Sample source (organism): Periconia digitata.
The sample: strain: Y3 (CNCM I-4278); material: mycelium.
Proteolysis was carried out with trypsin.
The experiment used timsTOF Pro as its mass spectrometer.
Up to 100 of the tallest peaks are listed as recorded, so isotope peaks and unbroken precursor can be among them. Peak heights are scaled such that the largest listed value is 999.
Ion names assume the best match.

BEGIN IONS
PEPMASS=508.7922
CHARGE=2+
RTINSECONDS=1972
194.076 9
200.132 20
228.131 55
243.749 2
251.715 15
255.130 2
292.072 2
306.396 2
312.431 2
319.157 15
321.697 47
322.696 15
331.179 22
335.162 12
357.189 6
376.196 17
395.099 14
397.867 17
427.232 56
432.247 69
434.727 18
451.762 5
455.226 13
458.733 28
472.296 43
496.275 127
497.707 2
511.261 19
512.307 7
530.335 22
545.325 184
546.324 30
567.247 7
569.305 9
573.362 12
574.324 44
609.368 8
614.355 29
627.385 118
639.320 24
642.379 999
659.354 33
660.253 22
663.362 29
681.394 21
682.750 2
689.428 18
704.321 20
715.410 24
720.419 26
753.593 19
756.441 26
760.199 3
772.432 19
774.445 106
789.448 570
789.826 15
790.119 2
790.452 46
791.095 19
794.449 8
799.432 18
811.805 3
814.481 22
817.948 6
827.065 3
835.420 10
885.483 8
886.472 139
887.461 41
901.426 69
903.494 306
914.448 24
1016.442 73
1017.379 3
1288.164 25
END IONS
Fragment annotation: b2 = 228.131, y3 = 319.157, y6^2 = 321.697, b3-18 = 357.189, y4 = 432.247, b4-17 = 455.226, int PIIGD = 496.275, y5 = 545.325, y5 13C = 546.324, y6 = 642.379, b6-17 = 681.394, y7-17 = 772.432, y7 = 789.448, y7 13C = 790.452, y8-18 = 885.483, y8-17 = 886.472, y8 = 903.494
Peptide matches:
1. LNFPIIGDK (prob. 99%)
Mods: none; Molecular formula: C48H77N11O13; Calculated mass: 1015.5702 Da; Precursor error: -0.4 ppm; Share of listed intensity explained: 68%; Bonds covered: 6 of 8; Taxon: Periconia digitata; Precursor neutral mass: 1015.570 Da